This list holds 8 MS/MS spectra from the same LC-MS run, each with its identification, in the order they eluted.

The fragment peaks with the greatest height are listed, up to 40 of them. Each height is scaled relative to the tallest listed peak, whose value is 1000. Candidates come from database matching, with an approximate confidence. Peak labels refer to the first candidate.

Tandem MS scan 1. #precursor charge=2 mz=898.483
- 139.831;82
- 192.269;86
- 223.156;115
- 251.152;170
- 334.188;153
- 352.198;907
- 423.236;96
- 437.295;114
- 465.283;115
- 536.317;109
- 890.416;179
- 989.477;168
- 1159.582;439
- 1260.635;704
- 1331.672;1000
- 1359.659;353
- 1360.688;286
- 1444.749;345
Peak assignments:
- y(7), 890.416
- y(8) +V, 989.477
- y(10) +GI, 1159.582
- y(11) +T, 1260.635
- y(12) +A, 1331.672
- y(13) +I, 1444.749
- b(3) +ITH, 352.198
- b(4) +I, 465.283
- b(5) +A, 536.317
- b(3)-18, 334.188
- internal HI-28, 223.156
- internal HI, 251.152
- internal THIA, 423.236
Proposed sequence: ITHIATGIVVQC(cam)QAER (very likely)
Molecular formula: C76H130N24O24S
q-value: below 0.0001
Measured neutral mass: 1794.951 Da
Stretches of unproven order: I1-H3, G7-I8, V10-R16

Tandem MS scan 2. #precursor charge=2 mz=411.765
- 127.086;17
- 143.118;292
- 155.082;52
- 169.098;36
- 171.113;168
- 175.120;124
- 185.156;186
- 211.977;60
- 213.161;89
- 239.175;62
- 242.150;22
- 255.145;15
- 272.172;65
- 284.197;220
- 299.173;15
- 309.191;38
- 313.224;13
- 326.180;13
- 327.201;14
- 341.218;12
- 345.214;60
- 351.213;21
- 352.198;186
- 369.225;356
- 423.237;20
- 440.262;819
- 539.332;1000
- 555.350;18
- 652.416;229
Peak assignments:
- y(1) +R, 175.120
- y(2) +P, 272.172
- y(3) +P, 369.225
- y(4) +A, 440.262
- y(5) +V, 539.332
- y(6) +I, 652.416
- b(2) +GL, 171.113
- b(3) +I, 284.197
- y(2)-17, 255.145
- y(3)-18, 351.213
- y(3)-17, 352.198
- y(4)-17, 423.237
- a(2), 143.118
- internal AP, 169.098
- internal IV, 213.161
Proposed sequence: GLIVAPPR (near certain)
Molecular formula: C38H67N11O9
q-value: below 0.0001
Measured neutral mass: 821.515 Da
Stretches of unproven order: G1-L2

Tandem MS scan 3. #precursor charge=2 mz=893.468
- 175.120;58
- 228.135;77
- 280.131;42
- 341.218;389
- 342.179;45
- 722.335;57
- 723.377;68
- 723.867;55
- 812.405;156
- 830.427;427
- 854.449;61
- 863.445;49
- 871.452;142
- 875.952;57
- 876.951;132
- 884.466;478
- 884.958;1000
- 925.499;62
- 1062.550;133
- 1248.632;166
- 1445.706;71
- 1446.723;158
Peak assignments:
- y(3) +PPK, 341.218
- y(7), 812.405
- y(8) +I, 925.499
- y(9) +H, 1062.550
- y(10) +W, 1248.632
- b(2) +LN, 228.135
- b(3) +N, 342.179
- b(12), 1445.706
- p-18^2, 884.466
- p-17^2, 884.958
Proposed sequence: LNNPVWHIHYGNPPK (near certain)
Molecular formula: C84H120N24O20
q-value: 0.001
Measured neutral mass: 1784.921 Da
Stretches of unproven order: L1-N2, P4-V5, H9-N12, P13-K15

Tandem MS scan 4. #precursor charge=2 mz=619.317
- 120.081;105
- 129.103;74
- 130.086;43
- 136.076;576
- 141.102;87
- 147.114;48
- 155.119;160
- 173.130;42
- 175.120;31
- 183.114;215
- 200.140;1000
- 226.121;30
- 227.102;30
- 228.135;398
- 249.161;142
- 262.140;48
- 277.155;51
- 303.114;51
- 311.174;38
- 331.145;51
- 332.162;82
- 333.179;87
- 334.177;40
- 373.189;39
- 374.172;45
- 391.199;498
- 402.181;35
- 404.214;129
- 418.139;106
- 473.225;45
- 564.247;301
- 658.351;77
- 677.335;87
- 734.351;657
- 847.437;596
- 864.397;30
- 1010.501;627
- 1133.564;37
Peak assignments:
- y(1) +K, 147.114
- y(2) +D, 262.140
- y(3) +A, 333.179
- y(4) +A, 404.214
- y(5) +C(cam), 564.247
- y(6) +I, 677.335
- y(7) +G, 734.351
- y(8) +L, 847.437
- y(9) +Y, 1010.501
- b(2) +NL, 228.135
- b(3) +Y, 391.199
- y(1)-18, 129.103
- y(1)-17, 130.086
- b(3)-18, 373.189
- b(3)-17, 374.172
- a(2), 200.140
- internal LY-28, 249.161
- internal LY, 277.155
- internal C(cam)AA, 303.114
- internal GIC(cam), 331.145
- internal YLG, 334.177
- internal GIC(cam)A, 402.181
- internal C(cam)AAD, 418.139
- immonium Y, 136.076
Proposed sequence: NLYLGIC(cam)AADK (near certain)
Molecular formula: C54H88N14O17S
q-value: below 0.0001
Measured neutral mass: 1236.619 Da
Stretches of unproven order: N1-L2

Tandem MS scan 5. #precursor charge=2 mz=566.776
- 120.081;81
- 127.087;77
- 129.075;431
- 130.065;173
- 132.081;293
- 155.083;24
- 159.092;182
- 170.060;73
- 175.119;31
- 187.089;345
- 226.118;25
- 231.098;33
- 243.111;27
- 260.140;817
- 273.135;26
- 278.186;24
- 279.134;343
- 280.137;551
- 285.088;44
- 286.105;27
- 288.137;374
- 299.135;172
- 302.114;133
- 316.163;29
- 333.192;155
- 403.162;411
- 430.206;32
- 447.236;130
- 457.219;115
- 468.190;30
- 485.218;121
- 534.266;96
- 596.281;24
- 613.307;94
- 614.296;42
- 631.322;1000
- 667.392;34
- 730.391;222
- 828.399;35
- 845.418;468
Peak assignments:
- y(2) +WK, 333.192
- y(3) +N, 447.236
- y(4) +S, 534.266
- y(5) +P, 631.322
- y(5)^2, 316.163
- y(6) +V, 730.391
- y(7) +D, 845.418
- b(2) +TW, 288.137
- b(3) +D, 403.162
- y(3)-17, 430.206
- y(5)-18, 613.307
- y(5)-17, 614.296
- y(7)-17, 828.399
- a(2), 260.140
- internal PSN, 299.135
- internal WD, 302.114
- internal PSNW, 485.218
- immonium W, 159.092
Proposed sequence: TWDVPSNWK (near certain)
Molecular formula: C53H73N13O15
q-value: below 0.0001
Measured neutral mass: 1131.537 Da
Stretches of unproven order: T1-W2, W8-K9

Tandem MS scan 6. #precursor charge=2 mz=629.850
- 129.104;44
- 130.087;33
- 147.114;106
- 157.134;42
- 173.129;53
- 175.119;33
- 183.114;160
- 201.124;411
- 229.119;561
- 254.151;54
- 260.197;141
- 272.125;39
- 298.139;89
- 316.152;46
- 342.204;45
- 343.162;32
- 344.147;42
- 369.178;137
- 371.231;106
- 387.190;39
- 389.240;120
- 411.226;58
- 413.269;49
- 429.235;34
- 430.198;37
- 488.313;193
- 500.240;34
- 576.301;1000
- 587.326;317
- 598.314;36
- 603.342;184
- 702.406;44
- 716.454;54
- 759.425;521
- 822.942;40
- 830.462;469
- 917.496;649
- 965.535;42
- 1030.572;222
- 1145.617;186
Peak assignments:
- y(1) +K, 147.114
- y(2) +I, 260.197
- y(3) +E, 389.240
- y(4) +V, 488.313
- y(5) +D, 603.342
- y(6) +V, 702.406
- y(7) +G, 759.425
- y(8) +A, 830.462
- y(9) +S, 917.496
- y(10) +L, 1030.572
- y(11) +D, 1145.617
- b(2) +LD, 229.119
- b(3) +L, 342.204
- b(4) +S, 429.235
- y(1)-18, 129.104
- y(1)-17, 130.087
- y(3)-18, 371.231
- b(4)-18, 411.226
- a(2), 201.124
- internal GVD, 272.125
- internal DLS-18, 298.139
- internal DLS, 316.152
- internal AGVD, 343.162
- internal DVE, 344.147
- internal DLSA, 387.190
Proposed sequence: LDLSAGVDVEIK (near certain)
Molecular formula: C55H95N13O20
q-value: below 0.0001
Measured neutral mass: 1257.685 Da
Stretches of unproven order: none

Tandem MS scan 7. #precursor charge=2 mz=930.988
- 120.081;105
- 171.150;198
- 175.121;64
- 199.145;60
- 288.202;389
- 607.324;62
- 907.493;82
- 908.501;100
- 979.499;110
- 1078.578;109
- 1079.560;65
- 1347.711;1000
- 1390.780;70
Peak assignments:
- y(1) +R, 175.121
- y(2) +I, 288.202
- y(5) +GFD, 607.324
- y(8) +QML, 979.499
- y(9) +V, 1078.578
- y(12) +PTA, 1347.711
- immonium F, 120.081
Proposed sequence: VTAGNAPTAVQMLGFDIR (very likely)
Molecular formula: C81H133N23O25S
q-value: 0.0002
Measured neutral mass: 1859.961 Da
Stretches of unproven order: V1-A6, P7-A9, Q11-L13, G14-D16

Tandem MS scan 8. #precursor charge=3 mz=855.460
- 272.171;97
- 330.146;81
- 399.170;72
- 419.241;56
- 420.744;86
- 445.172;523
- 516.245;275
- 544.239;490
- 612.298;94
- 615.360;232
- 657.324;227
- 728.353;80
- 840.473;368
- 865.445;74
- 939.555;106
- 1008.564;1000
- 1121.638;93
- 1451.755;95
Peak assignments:
- y(2) +PR, 272.171
- y(3) +F, 419.241
- y(5) +PV, 615.360
- y(7) +PQ, 840.473
- y(7)^2, 420.744
- y(9) +PA, 1008.564
- y(10) +L, 1121.638
- y(14), 1451.755
- b(3)-17, 330.146
- b(4)-17, 445.172
- b(5)-17, 544.239
- b(6)-17, 657.324
- b(7)-17, 728.353
Proposed sequence: QFADVLASPLAGGTDLPAPQPVFPR (very likely)
Molecular formula: C118H182N30O34
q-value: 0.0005
Measured neutral mass: 2563.358 Da
Stretches of unproven order: Q1-A11, G12-D15, P17-A18, P19-Q20, P21-V22, P24-R25

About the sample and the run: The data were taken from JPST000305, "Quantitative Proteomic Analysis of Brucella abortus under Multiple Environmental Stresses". Species sampled: Brucella abortus. Recorded for this sample: strain: 104-M; material: cells. Proteolytic enzyme: trypsin. The instrument in this experiment was Q Exactive.